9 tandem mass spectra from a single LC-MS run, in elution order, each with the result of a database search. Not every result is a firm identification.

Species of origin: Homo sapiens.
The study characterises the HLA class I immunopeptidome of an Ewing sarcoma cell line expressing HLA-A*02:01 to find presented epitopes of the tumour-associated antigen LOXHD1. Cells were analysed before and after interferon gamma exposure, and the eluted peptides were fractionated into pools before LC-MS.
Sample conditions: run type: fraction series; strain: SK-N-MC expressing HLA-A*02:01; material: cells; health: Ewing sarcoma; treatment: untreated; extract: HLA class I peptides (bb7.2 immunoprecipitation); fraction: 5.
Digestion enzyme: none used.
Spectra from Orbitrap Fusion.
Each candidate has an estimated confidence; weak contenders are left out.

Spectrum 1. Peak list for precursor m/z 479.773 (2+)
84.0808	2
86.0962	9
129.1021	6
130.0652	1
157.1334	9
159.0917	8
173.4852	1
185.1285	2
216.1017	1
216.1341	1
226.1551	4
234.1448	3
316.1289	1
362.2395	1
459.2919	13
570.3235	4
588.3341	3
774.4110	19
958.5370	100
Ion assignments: 958.5370: precursor, 774.4110: y6, 459.2919: y4, 157.1334: a2, 86.0962: imm(L/I), 159.0917: imm(W), 129.1021: y1-18, 570.3235: y5-18, 588.3341: y5, 234.1448: y2, 185.1285: b2, 84.0808: imm(K-17), 216.1341: y2-18, 362.2395: y3
Likeliest peptide: ALWEPKSK
P(correct): 0.99
Elemental formula: C45H71N11O12; Matched intensity: 95%; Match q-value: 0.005; Residues whose order the peaks leave open: A1-L2, S7-K8

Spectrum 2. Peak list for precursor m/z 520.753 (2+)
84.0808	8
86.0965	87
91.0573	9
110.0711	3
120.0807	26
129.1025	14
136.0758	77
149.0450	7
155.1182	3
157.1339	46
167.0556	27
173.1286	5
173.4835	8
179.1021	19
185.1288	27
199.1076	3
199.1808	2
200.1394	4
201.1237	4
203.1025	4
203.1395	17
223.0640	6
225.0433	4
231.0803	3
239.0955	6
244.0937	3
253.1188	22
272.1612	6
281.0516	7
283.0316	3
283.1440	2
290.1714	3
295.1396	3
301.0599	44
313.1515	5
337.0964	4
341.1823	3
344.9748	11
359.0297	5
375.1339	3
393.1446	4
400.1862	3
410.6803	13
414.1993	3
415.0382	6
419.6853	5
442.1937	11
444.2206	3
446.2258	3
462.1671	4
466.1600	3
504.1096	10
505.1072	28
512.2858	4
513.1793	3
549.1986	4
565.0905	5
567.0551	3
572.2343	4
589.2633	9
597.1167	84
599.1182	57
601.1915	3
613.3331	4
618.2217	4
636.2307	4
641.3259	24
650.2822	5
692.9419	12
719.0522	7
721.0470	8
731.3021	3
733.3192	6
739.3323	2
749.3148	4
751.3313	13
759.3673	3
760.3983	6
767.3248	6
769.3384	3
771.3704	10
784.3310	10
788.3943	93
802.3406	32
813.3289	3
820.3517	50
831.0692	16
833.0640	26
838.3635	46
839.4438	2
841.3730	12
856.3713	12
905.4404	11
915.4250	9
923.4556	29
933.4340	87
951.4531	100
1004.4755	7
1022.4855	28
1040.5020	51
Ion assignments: 951.4531: b10, 86.0965: imm(L/I), 933.4340: b10-18, 1040.5020: precursor, 820.3517: b9-18, 157.1339: a2, 838.3635: b9, 923.4556: a10, 185.1288: b2, 203.1395: y2, 751.3313: b8, 856.3713: y9, 272.1612: b3, 733.3192: b8-18, 650.2822: b7, 393.1446: int SGM(+15.99)T, 290.1714: y3, 769.3384: y8, 341.1823: b4-18, 446.2258: b5
Likeliest peptide: ALSSSGM(+15.99)TSIA
P(correct): 0.90
Elemental formula: C41H73N11O18S; Matched intensity: 38%; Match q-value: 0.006; Residues whose order the peaks leave open: A1-L2, G6-M7

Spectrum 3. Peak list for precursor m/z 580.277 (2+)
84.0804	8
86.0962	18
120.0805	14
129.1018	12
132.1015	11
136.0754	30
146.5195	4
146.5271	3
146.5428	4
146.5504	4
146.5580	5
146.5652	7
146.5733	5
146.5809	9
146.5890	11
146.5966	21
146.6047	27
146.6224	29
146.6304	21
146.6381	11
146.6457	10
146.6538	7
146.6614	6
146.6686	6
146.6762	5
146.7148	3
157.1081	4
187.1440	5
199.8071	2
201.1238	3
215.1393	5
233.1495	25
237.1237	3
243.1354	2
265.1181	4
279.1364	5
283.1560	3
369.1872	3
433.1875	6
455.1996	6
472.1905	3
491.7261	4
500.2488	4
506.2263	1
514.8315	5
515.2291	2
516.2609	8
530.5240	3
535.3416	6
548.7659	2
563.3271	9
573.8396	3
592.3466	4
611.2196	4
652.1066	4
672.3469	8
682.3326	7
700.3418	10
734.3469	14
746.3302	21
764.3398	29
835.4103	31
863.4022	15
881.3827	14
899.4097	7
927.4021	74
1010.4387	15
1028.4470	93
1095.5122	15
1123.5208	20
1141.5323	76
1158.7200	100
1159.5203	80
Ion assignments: 1028.4470: b8, 927.4021: b7, 136.0754: imm(Y), 764.3398: b6, 233.1495: y2, 746.3302: b6-18, 86.0962: imm(L/I), 1010.4387: b8-18, 863.4022: b7-64, 120.0805: imm(F), 132.1015: y1, 700.3418: b6-64, 899.4097: a7, 455.1996: b7-18^2+, 433.1875: b3, 215.1393: y2-18, 369.1872: b3-64
Likeliest peptide: RM(+15.99)EFPSYTI
P(correct): 0.90
Elemental formula: C52H78N12O16S; Matched intensity: 36%; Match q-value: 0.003; Residues whose order the peaks leave open: R1-E3, F4-S6

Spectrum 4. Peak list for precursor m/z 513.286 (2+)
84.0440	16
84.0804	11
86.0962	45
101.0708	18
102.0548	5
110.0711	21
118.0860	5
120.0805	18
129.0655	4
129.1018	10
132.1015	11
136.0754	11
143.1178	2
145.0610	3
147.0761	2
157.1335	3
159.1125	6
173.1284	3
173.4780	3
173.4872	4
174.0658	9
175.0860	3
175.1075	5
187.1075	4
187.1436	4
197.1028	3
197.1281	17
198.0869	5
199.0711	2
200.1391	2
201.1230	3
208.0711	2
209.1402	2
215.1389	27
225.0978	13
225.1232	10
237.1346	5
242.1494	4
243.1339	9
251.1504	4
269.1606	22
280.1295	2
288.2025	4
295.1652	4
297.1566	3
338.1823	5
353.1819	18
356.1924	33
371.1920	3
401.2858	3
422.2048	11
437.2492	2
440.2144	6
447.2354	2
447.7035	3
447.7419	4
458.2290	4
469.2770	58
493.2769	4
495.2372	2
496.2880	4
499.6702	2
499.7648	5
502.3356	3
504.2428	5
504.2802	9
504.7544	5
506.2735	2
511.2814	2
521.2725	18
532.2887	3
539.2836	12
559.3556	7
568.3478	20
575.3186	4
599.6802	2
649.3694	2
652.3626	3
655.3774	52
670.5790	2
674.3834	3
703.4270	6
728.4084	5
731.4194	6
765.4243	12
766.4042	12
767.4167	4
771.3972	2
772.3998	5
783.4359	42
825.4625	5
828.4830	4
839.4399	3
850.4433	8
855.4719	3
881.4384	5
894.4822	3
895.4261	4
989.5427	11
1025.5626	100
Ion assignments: 1025.5626: precursor, 469.2770: y4, 655.3774: y6, 86.0962: imm(L/I), 783.4359: y7, 356.1924: y3, 215.1389: a2, 269.1606: y2, 110.0711: imm(H), 568.3478: y5, 101.0708: imm(Q), 353.1819: b3-18, 84.0440: imm(E-18), 225.0978: int SH, 765.4243: y7-18, 766.4042: y7-17, 539.2836: b5-18, 132.1015: y1, 225.1232: b2-18, 504.2802: precursor-18^2+, 243.1339: b2, 440.2144: b4-18, 159.1125: int SV-28, 338.1823: y3-18, 102.0548: a1, 251.1504: y2-18, 447.7419: b8^2+, 458.2290: b4, 187.1075: int SV, 242.1494: int LQ, 173.1284: int IS-28, 197.1028: int SH-28, 201.1230: int IS, 652.3626: b6-18, 371.1920: b3, 437.2492: int VISH
Likeliest peptide: ELQSVISHL
P(correct): 0.99
Elemental formula: C45H76N12O15; Matched intensity: 66%; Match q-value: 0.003; Residues whose order the peaks leave open: E1-L2

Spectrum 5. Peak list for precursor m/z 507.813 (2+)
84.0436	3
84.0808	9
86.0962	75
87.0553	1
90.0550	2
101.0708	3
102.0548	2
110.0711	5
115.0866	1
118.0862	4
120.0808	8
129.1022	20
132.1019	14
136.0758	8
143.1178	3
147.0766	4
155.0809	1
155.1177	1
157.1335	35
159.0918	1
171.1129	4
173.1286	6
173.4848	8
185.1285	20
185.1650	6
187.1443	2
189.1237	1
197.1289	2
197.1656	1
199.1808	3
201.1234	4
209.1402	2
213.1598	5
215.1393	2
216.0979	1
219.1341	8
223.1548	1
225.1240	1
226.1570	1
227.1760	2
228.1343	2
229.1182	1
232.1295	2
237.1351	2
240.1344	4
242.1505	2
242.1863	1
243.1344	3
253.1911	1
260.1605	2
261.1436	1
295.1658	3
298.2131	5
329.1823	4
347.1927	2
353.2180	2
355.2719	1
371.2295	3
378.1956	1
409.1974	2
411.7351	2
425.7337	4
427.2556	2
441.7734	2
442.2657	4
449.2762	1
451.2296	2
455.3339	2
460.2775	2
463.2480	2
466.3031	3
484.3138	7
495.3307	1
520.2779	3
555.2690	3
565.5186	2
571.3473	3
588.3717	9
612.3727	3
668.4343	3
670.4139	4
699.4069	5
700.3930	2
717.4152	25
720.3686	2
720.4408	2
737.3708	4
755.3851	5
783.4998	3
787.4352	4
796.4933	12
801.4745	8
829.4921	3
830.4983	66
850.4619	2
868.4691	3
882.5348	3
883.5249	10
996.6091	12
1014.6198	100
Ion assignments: 1014.6198: precursor, 86.0962: imm(L/I), 830.4983: y8, 157.1335: a2, 717.4152: y7, 185.1285: b2, 132.1019: y1, 796.4933: b8, 883.5249: b9, 84.0808: imm(K-17), 588.3717: y6, 219.1341: y2, 484.3138: int LEIK, 298.2131: b3, 699.4069: y7-18, 442.2657: b9^2+, 329.1823: y4-18, 201.1234: y2-18, 243.1344: int LE, 668.4343: b6, 199.1808: int LL-28, 371.2295: int EIK, 84.0436: imm(E-18), 571.3473: y6-17, 215.1393: int LE-28, 427.2556: b4, 227.1760: int LL, 102.0548: imm(E), 700.3930: y7-17, 353.2180: int EIK-18, 347.1927: y4, 216.0979: int GAS, 225.1240: int LE-18, 242.1863: int IK
Likeliest peptide: ALLEIKGASL
P(correct): 0.95
Elemental formula: C46H83N11O14; Matched intensity: 68%; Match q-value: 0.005; Residues whose order the peaks leave open: A1-L2, I5-K6, G7-A8

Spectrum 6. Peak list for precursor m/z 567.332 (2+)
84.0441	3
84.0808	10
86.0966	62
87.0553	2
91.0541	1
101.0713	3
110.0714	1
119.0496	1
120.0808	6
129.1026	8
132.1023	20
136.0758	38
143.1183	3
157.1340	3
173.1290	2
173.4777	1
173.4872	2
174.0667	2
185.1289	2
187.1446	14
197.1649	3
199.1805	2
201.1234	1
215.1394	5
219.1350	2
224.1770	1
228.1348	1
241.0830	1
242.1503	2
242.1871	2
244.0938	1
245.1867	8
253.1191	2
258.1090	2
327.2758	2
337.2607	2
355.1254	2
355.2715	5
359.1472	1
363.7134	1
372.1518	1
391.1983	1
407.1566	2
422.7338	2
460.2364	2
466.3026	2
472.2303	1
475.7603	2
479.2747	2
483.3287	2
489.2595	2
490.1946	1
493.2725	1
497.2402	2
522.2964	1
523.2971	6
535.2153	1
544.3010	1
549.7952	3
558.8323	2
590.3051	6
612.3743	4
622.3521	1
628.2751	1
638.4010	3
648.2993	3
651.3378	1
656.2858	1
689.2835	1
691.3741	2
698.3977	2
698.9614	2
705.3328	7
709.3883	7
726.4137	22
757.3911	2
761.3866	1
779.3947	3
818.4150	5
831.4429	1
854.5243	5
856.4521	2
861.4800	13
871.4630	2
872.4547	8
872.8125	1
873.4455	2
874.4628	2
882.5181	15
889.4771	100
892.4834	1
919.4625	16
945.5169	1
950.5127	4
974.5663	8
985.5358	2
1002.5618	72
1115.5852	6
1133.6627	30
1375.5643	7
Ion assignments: 889.4771: b7, 1002.5618: b8, 86.0966: imm(L/I), 136.0758: imm(Y), 1133.6627: precursor, 726.4137: b6, 132.1023: y1, 861.4800: a7, 84.0808: imm(K-17), 974.5663: a8, 872.4547: b7-17, 245.1867: y2, 709.3883: b6-17, 612.3743: b5, 84.0441: imm(E-18), 101.0713: imm(Q), 985.5358: b8-17, 242.1503: b2, 242.1871: int KI, 871.4630: b7-18, 407.1566: int ENY, 483.3287: b4, 466.3026: b4-17, 87.0553: imm(N), 493.2725: b8-17^2+, 522.2964: y4, 391.1983: int NYL, 363.7134: b6^2+, 244.0938: int EN, 651.3378: y5
Likeliest peptide: LQKIENYLL
P(correct): 0.90
Elemental formula: C53H88N12O15; Matched intensity: 67%; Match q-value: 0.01; Residues whose order the peaks leave open: L1-Q2, K3-I4

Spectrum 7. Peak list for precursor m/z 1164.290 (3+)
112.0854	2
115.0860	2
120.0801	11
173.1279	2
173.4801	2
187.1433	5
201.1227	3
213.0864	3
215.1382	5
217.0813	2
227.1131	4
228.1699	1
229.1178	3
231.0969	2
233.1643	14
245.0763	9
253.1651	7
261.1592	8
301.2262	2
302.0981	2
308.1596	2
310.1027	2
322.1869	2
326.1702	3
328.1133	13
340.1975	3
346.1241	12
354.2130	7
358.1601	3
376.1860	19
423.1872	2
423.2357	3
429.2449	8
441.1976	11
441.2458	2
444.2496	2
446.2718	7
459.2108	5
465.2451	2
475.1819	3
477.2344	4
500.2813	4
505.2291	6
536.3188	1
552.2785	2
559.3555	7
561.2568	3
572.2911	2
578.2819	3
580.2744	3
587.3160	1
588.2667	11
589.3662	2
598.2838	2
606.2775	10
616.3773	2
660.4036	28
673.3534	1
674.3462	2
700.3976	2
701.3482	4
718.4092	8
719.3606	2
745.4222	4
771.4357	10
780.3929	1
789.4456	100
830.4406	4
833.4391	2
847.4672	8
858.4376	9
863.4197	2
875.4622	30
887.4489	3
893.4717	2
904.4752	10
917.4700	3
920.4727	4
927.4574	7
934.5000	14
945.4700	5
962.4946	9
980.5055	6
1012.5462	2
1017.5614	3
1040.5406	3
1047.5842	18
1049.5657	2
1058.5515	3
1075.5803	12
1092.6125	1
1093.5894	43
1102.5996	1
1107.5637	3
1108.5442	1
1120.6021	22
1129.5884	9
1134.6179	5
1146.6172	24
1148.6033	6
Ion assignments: none made
Likeliest peptide: no peptide assigned
Part of the spectrum fits: FLDETLRSLA, 1+, precursor 1164.63. Ions: 261.1592: b2, 376.1860: b3, 446.2718: y4, 505.2291: b4, 559.3555: y5, 606.2775: b5, 660.4036: y6, 719.3606: b6, 789.4456: y7, 875.4622: b7, 904.4752: y8, 962.4946: b8, 1017.5614: y9, 1075.5803: b9

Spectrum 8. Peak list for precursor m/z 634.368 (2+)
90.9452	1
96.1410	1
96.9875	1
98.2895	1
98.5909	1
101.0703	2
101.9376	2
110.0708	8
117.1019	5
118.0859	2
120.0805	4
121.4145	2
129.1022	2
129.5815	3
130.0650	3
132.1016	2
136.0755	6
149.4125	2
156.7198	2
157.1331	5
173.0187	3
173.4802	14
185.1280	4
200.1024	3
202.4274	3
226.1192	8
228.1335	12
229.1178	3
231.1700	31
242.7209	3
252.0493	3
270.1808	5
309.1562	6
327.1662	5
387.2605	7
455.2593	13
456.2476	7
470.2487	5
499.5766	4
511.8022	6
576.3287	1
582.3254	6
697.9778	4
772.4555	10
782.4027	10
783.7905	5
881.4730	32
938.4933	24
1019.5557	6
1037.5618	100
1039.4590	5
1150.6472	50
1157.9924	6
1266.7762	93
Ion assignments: 1037.5618: b10, 1150.6472: b11, 881.4730: b8, 231.1700: y2, 938.4933: b9, 228.1335: b2, 782.4027: b7, 226.1192: int PQ, 387.2605: y4, 456.2476: b4, 1019.5557: b10-18, 582.3254: int PQTVGV, 309.1562: int PQT-18, 270.1808: int GVI, 327.1662: int PQT, 229.1178: int LD, 118.0859: y1, 101.0703: imm(Q)
Likeliest peptide: VQLDPQTVGVIV
P(correct): 0.98
Elemental formula: C57H98N14O18; Matched intensity: 57%; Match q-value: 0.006; Residues whose order the peaks leave open: V1-Q2, L3-D4, P5-T7

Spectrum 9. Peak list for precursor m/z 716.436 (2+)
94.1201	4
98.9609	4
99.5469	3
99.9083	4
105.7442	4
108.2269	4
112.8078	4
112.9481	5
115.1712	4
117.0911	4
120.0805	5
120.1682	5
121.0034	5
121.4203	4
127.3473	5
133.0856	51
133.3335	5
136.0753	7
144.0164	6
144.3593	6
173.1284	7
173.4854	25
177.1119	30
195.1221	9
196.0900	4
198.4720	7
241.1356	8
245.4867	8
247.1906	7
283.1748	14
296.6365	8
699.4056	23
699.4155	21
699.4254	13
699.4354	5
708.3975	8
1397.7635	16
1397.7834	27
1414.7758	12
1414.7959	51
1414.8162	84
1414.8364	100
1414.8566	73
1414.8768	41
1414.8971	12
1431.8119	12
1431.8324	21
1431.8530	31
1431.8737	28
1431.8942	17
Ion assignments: none made
Likeliest peptide: none found